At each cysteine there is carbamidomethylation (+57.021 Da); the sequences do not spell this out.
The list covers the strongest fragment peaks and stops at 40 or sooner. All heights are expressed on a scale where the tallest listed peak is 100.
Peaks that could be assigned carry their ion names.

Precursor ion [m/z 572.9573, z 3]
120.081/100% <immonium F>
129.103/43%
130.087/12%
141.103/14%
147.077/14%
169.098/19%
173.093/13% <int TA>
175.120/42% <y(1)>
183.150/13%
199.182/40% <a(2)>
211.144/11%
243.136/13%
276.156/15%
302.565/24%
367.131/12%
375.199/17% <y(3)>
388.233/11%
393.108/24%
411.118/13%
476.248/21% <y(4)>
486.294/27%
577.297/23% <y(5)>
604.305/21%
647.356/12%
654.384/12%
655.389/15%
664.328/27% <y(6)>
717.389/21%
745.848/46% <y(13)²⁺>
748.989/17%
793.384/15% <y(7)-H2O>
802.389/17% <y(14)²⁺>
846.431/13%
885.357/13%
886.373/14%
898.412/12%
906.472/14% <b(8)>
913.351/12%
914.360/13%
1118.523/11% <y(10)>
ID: ILSERGYSFSTTAER (confidence 0.99)
Precursor error: +1.3 ppm | Matched intensity: 47% | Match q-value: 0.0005 | Source protein: Actin (ACT1, P60010) | Protein positions: 192-206 | Observed mass: 1715.850 Da

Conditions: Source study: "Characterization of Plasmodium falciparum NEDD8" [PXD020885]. The sample derives from Saccharomyces cerevisiae. Sample details: strain: BY4741; material: anti-HA immunoprecipitate of cell lysate; genotype: rub1 deletion expressing HA-tagged yeast Rub1; treatment: anti-HA immunoprecipitation; medium: YPD; extract: in-gel tryptic digest. The digest was prepared with trypsin. The fragmentation method was HCD, and the measurements were made on Q Exactive HF.